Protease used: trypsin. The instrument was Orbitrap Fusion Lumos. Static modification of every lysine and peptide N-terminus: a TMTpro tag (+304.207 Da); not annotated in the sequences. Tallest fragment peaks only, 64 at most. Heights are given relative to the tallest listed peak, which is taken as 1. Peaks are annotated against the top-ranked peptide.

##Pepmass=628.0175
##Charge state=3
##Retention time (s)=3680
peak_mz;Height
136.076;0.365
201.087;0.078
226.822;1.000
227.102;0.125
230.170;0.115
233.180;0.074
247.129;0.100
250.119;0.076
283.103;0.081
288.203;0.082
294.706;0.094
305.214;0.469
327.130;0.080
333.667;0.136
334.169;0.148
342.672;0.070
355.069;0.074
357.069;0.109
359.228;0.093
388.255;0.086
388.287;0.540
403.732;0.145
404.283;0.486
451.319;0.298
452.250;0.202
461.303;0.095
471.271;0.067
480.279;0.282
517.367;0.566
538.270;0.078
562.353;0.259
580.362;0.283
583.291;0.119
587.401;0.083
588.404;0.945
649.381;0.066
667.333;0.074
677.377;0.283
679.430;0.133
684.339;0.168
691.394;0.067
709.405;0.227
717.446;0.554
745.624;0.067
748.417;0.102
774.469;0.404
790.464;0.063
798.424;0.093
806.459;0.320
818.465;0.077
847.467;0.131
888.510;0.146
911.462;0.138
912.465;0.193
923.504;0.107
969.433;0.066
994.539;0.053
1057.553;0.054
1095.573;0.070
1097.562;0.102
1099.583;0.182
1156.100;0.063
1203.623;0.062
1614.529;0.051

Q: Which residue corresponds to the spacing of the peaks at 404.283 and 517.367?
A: The interval measures 113.084 and matches leucine or isoleucine (L/I), residue mass 113.084.

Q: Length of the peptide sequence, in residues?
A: Its length is 12 residues.

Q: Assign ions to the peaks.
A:
y_2 +LD: 247.129
y_3 +K: 679.430
y_5 +DE: 923.504
y_6 +A: 994.539
b_1 +V: 404.283
b_2 +L: 517.367
b_3 +A: 588.404
b_4 +E: 717.446
b_5 +G: 774.469
b_6 +N: 888.510
b_9 +ADE: 1203.623
b_10++ +K: 818.465
y_4-H2O: 790.464
b_8-NH3: 1057.553
int. DEK: 677.377
int. ADEK: 748.417
cleaved tag: 305.214

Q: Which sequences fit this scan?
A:
1. VLAEGNADEKLD (confidence 0.99)

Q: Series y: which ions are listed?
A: y2, y3, y5 and y6.

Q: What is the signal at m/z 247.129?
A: The identity of the m/z 247.129 peak is y_2: the last 2 residues (LD), charge 1+.

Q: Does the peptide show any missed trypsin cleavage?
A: 1: after K10.